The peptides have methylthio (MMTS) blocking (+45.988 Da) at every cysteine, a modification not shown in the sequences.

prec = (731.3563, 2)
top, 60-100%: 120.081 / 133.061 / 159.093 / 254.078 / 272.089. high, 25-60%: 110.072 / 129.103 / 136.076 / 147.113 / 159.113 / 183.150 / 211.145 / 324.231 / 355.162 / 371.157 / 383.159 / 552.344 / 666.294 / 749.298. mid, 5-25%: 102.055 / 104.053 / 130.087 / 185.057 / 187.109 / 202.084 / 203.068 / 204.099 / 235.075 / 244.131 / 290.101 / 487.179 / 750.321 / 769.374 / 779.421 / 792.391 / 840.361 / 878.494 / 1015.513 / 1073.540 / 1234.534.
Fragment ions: 272.089 (b3-H2O), 133.061 (y1), 324.231 (internal-PLI), 371.157 (b4-H2O), 552.344 (internal-PLIID), 750.321 (y8), 1073.540 (y11), 204.099 (y2), 203.068 (b2), 290.101 (b3), 185.057 (b2-H2O)
Best hit: DSSVPLIIDSSGSAN
Estimated confidence: 90%
Competing matches: none in contention
Theoretical neutral mass: 1460.6995 Da | Intensity explained: 28% | Cleavages seen: 6 of 14 | Source protein: Iron transporter FTH1 (FTH1, P38310) | Residues: 451-465 | Organism: Saccharomyces cerevisiae | Measured neutral mass: 1460.698 Da | Order not fixed by the main ion series: D1-S2, P5-I7, I8-S13

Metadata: Biological source: Saccharomyces cerevisiae. Digestion: trypsin.